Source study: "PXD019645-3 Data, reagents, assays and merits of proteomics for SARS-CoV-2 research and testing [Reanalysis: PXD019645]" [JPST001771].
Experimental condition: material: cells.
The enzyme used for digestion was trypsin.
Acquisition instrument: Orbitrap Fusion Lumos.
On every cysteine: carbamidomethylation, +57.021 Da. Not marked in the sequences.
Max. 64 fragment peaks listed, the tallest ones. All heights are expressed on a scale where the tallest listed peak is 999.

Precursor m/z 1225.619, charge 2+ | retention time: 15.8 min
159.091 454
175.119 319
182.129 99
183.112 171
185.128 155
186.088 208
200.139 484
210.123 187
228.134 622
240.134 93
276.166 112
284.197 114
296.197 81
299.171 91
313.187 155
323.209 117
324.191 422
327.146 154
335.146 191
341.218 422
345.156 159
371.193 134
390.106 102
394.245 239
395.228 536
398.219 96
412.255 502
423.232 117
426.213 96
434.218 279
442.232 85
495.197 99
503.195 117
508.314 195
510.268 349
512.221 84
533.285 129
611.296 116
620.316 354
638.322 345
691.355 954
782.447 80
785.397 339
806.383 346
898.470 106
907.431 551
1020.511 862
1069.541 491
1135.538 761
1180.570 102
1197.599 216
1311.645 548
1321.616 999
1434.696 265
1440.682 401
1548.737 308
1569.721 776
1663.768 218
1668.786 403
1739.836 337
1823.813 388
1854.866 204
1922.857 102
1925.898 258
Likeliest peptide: QVIALADAVEENQGNLFQSFTR
P(correct): 99%
Modified residues: none
Molecular formula: C107H168N30O36
Bond coverage: 19 of 21
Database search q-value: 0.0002
Peaks accounted for: 175.119 = y1, 185.128 = int. IA, 200.139 = a2, 210.123 = b2-H2O, 228.134 = b2, 276.166 = y2, 284.197 = int. VIA, 323.209 = b3-H2O, 324.191 = b3-NH3, 341.218 = b3, 371.193 = int. ALAD, 394.245 = b4-H2O, 395.228 = b4-NH3, 412.255 = b4, 423.232 = y3, 508.314 = b5-NH3, 510.268 = y4, 620.316 = y5-H2O, 638.322 = y5, 782.447 = b8, 785.397 = y6, 898.470 = y7, 1069.541 = y9, 1180.570 = y10-NH3, 1197.599 = y10, 1311.645 = y11, 1440.682 = y12, 1569.721 = y13, 1668.786 = y14, 1739.836 = y15, 1854.866 = y16, 1925.898 = y17
Likely co-fragmented peptide: GQWGTVCDNLWDLTDASVVCR, 2+, precursor 1226.55. Ions: 186.088 = b2, 335.146 = y2, 434.218 = y3, 533.285 = y4, 691.355 = y6, 806.383 = y7, 907.431 = y8, 1020.511 = y9, 1135.538 = y10, 1321.616 = y11, 1434.696 = y12, 1548.737 = y13, 1663.768 = y14, 1823.813 = y15